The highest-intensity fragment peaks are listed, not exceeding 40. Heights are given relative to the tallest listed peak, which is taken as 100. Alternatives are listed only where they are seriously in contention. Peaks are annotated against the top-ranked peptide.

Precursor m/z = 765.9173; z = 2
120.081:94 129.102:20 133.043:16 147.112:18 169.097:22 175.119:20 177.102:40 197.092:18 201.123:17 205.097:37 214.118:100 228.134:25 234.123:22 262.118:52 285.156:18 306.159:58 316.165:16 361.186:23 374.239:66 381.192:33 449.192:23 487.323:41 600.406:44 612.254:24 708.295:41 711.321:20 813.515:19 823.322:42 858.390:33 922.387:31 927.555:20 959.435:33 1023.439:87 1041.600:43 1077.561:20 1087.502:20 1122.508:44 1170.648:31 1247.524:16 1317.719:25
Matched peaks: [(147.112, "y1 +K"), (374.239, "y4 +GGL"), (487.323, "y5 +L"), (600.406, "y6 +L"), (813.515, "y8 +NV"), (927.555, "y9 +N"), (1041.600, "y10 +N"), (1170.648, "y11 +E"), (1317.719, "y12 +F"), (214.118, "b2 +VN"), (361.186, "b3 +F"), (129.102, "y1-H2O"), (197.092, "b2-NH3"), (228.134, "int LGG"), (120.081, "imm. F")]
Assignment: VNFENNNVLLGGLK, 99%
Calculated monoisotopic mass: 1529.8202 Da; Precursor error: -0.1 ppm; Explained intensity: 43%; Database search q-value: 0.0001; Observed mass: 1529.820 Da; Residues whose order the peaks leave open: V1-N2, N7-V8, G11-L13
Looks chimeric with: GFGFVTVDSAEDMR, charge 2, m/z 765.85; its peaks: y1 175.119, b2 205.097, b3 262.118, y2 306.159, y6 708.295, y7 823.322, y8 922.387, y9 1023.439, y10 1122.508

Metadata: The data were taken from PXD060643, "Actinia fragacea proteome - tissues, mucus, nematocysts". Sample organism: Actinia fragacea. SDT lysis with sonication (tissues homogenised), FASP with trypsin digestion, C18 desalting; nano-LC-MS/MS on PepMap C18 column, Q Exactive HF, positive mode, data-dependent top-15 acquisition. Recorded for this sample: material: nematocysts; extract: SDT buffer protein extract, trypsin digest. Digest: trypsin. Data were collected on Q Exactive HF.